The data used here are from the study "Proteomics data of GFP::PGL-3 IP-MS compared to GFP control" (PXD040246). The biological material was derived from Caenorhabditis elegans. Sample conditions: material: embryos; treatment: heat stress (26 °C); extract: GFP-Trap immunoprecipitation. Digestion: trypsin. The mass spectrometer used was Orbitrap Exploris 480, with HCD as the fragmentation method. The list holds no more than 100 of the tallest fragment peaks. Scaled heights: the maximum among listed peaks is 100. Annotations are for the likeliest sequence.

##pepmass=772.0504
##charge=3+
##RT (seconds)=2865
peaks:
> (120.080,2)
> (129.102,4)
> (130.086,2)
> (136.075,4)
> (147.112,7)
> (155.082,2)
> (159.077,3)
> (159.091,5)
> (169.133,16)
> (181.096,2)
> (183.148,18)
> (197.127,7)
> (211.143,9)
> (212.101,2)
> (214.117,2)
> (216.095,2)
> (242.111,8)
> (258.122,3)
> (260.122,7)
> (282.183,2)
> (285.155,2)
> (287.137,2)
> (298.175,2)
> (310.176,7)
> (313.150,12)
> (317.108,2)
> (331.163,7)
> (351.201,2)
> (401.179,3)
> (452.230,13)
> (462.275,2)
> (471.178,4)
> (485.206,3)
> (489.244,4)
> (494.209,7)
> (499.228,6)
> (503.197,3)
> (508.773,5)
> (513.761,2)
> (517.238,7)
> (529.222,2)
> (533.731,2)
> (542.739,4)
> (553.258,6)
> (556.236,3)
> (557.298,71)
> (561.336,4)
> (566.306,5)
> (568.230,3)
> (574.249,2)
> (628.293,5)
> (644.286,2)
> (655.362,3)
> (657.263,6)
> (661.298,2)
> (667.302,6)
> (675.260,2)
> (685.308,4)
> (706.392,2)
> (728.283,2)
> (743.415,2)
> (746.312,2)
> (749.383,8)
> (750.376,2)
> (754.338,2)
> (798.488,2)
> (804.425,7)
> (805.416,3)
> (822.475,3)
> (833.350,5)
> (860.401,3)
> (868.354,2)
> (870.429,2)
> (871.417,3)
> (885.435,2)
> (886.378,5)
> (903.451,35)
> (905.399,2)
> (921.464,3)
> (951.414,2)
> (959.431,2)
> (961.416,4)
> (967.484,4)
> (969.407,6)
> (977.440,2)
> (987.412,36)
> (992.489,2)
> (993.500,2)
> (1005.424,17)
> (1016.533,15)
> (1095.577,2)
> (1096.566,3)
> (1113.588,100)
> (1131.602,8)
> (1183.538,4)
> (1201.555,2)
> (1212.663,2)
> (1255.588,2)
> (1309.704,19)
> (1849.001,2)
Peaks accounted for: nothing assigned
ID: unknown